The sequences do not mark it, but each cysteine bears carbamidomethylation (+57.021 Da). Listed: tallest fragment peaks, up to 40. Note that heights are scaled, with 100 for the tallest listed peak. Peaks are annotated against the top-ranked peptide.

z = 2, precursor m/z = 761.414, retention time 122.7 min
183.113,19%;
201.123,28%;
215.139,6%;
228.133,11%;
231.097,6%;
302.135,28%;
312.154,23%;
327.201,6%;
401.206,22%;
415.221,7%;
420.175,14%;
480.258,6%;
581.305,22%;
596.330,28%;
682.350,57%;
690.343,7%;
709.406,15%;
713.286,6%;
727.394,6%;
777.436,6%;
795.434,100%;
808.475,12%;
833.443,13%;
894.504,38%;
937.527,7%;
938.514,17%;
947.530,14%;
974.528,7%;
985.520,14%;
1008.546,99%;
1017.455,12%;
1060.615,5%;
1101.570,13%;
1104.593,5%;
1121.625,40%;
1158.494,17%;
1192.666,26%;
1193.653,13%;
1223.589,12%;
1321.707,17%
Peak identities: 480.258 is y4+; 581.305 is y5+ +T; 682.350 is y6+ +T; 795.434 is y7+ +L; 894.504 is y8+ +V; 1008.546 is y9+ +N; 1121.625 is y10+ +L; 1192.666 is y11+ +A; 1321.707 is y12+ +Q(+0.98); 201.123 is b2+ +VT; 401.206 is b4+ +Q(+0.98)A; 727.394 is b7+ +LNV; 1104.593 is y10-NH3+; 183.113 is b2-H2O+; 312.154 is b3-H2O+; 215.139 is int LT; 228.133 is int LN; 231.097 is int TQ(+0.98); 302.135 is int TQ(+0.98)A; 327.201 is int LNV; 415.221 is int TQ(+0.98)AL
What it could be:
  VTQ(+0.98)ALNVLTTTFGR - 99%
PTMs: deamidation on Q3
Theoretical neutral mass: 1520.8199 Da
Bonds covered: 9 of 13
Source protein: Integrator complex assembly factor BRAT1 (BRAT1, Q6PJG6)
Location: 214-227

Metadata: This one is from Homo sapiens. The enzyme used for digestion was trypsin. Fragmentation was done with HCD.